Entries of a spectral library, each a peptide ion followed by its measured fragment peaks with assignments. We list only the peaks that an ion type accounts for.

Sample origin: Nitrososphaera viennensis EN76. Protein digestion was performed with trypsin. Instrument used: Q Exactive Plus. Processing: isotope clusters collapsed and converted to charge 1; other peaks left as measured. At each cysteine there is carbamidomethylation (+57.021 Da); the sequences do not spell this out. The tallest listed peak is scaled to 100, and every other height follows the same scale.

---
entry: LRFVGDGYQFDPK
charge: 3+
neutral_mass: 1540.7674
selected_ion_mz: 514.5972
mz: [120.081,129.102,130.086,136.076,147.113,173.056,226.155,244.166,253.166,270.193,292.129,359.193,391.160,488.335,506.263,516.330,573.352,617.295,634.321,688.373,745.399,880.472,908.466]
abundance: [34,33,4,100,16,1,12,93,9,7,2,1,2,2,8,8,3,6,8,11,39,5,8]
ion: ["imm(F)","y1-H2O","y1-NH3","imm(Y)","y1","internal-GD","y2-H2O","y2","b2-NH3","b2","internal-YQ","y3","internal-QFD","a4","y4","b4","b5","y5-NH3","y5","b6","b7","a8","b8"]
Posterior probability: 0.99

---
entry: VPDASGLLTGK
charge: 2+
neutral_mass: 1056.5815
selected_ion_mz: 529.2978
mz: [84.081,86.097,129.102,130.086,147.113,169.134,185.092,197.129,204.135,213.087,284.124,305.183,418.262,588.370,675.402,746.443,861.465,958.520]
abundance: [22,39,37,16,39,33,19,19,30,69,18,36,10,19,24,46,100,98]
ion: ["imm(K-NH3)","imm(L/I)","y1-H2O","y1-NH3","y1","a2","internal-PD-CO","b2","y2","internal-PD","internal-PDA","y3","y4","y6","y7","y8","y9","y10"]
Posterior probability: 0.99

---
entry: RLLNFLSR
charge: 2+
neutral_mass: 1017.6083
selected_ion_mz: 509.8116
mz: [86.097,112.087,120.081,157.108,158.093,175.119,245.126,253.166,358.208,480.292,497.321,636.346,644.385,729.478,749.429,757.469,844.507,862.515,1018.616]
abundance: [11,5,5,4,4,18,4,1,1,1,4,1,8,1,2,4,2,9,100]
ion: ["imm(L/I)","imm(R-NH3)","imm(F)","y1-H2O","y1-NH3","y1","y2-NH3","b2-NH3","y3-NH3","b4-NH3","b4","y5","b5","a6","y6","b6","b7","y7","parent"]
Posterior probability: 0.99

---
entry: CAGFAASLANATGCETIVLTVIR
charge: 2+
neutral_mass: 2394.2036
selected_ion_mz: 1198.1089
mz: [175.118,232.076,276.135,288.203,289.096,347.173,387.273,408.171,436.166,479.210,488.318,507.204,578.235,601.405,647.259,700.472,1203.668,1260.702,1361.755,1432.791,1546.832,1600.848,1617.868,1730.937,1817.993]
abundance: [9,3,5,8,26,8,6,9,9,4,18,11,9,28,5,21,4,46,43,50,85,4,100,26,36]
ion: ["y1","b2","internal-AGF","y2","b3","internal-AGFA","y3","a4","b4","a5","y4","b5","b6","y5","b7-H2O","y6","y10","y11","y12","y13","y14","y15-NH3","y15","y16","y17"]
Posterior probability: 0.99